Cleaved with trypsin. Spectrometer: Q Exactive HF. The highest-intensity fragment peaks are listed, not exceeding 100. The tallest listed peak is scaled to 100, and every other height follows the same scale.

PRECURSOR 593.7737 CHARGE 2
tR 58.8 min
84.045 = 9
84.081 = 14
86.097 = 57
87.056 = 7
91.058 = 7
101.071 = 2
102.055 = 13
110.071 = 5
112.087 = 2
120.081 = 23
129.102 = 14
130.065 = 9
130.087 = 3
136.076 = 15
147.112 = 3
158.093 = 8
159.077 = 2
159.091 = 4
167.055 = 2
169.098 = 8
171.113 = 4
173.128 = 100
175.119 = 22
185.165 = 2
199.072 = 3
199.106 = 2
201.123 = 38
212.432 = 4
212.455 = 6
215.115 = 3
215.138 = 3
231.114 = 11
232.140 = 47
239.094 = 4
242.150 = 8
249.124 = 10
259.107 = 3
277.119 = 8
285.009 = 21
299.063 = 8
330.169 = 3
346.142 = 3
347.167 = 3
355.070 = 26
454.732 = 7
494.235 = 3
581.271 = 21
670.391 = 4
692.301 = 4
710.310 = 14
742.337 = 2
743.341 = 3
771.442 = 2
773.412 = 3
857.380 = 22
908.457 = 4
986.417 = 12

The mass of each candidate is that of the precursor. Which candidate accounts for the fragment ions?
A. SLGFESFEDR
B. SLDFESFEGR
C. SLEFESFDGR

Selected: C, SLEFESFDGR. Matching b and y ions: 3 for A, 4 for B and 10 for C.

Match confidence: firm
Annotation: y1 175.119, y2 232.140, y3 347.167, y4 494.235, y5 581.271, y6 710.310, y7 857.380, y8 986.417, b2 201.123, b3 330.169, y1-NH3 158.093, y2-NH3 215.115, y6-H2O 692.301, a2 173.128, EF-CO internal 249.124, EF-H2O internal 259.107, EF internal 277.119, immonium E-H2O 84.045, immonium L/I 86.097, immonium E 102.055, immonium R-NH3 112.087, immonium F 120.081